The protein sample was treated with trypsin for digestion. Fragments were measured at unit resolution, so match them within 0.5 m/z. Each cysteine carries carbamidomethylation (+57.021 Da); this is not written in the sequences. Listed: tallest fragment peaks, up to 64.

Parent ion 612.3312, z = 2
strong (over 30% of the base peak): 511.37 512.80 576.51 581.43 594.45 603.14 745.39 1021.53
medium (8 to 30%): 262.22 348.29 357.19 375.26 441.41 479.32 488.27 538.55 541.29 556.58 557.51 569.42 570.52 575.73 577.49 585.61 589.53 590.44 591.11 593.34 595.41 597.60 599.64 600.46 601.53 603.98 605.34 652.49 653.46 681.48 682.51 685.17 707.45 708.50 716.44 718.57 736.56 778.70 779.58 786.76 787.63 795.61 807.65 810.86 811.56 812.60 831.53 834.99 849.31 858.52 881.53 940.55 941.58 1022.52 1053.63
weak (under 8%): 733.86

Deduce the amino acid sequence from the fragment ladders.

Precursor m/z 612.3312 at 2+ works out to 1222.648 Da neutral mass.

We read the y series from the C-terminus, starting from water plus a proton (19.018):
y2 262.22: +243.20 = a gap that could be D + K/Q, or E + N, or G + W, or R + S
y3 375.26: +113.04 = L/I
y4 488.27: +113.01 = L/I
y6 745.39: +257.12 = a gap that could be A + W, or C(+57.02) + P, or E + K/Q, or R + T
y7 858.52: +113.13 = L/I
y8 1021.53: +163.01 = Y
From the last y ion up to MH+: 202.13 = a gap that could be A + M, or D + S, or T + T

From these steps alone: <gap 202.13>YL<gap 257.12>LL<gap 243.20>. Mass does not tell L from I, so L stands for either.

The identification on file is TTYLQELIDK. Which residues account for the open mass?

202.13: TT, 202.095 by calculation
257.12: QE, 257.101 by calculation
243.20: DK, 243.122 by calculation
Calculated mass 1222.645 Da; observed 1222.648 Da.

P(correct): 99%
Assignments: 262.22 (y2), 375.26 (y3), 488.27 (y4), 745.39 (y6), 858.52 (y7), 1021.53 (y8), 511.37 (y8^2), 479.32 (b4), 357.19 (y3-H2O), 603.14 (precursor-H2O^2), 1022.52 (y8+i)